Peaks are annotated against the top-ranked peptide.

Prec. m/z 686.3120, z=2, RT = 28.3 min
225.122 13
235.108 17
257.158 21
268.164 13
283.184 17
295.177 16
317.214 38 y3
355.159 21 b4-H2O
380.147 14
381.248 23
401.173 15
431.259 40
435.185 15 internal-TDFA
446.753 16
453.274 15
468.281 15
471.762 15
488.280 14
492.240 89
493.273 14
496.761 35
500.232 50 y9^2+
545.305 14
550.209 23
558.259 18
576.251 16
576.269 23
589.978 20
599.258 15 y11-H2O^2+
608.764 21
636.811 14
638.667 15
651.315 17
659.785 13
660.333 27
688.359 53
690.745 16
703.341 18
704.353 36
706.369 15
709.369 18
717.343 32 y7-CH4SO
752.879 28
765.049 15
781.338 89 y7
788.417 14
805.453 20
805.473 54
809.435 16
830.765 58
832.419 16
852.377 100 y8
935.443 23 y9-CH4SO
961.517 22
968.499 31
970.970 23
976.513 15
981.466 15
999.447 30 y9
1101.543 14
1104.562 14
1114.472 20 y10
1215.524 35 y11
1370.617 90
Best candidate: GVTDFADM[Oxidation]SDVAK
Chance of being right: 0.99
Modified residues: oxidation on M8; Theoretical neutral mass: 1370.6024 Da; Share of listed intensity explained: 28%; Backbone bonds with an ion: 6 of 12; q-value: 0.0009; Organism: Caulobacter vibrioides; Order taken from the database: G1-V2, D7-D10, V11-K13

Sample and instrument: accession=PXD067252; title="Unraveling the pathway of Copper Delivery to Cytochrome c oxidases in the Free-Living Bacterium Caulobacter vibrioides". Taxonomy: Caulobacter vibrioides NA1000. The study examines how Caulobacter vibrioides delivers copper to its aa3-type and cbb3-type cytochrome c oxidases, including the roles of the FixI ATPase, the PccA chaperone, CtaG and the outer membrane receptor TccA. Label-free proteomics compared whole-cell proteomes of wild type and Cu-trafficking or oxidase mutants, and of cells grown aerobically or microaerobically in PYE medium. Conditions of this sample: strain: NA1000; material: whole cells. Digestion was done with trypsin. For these measurements the instrument was timsTOF Pro.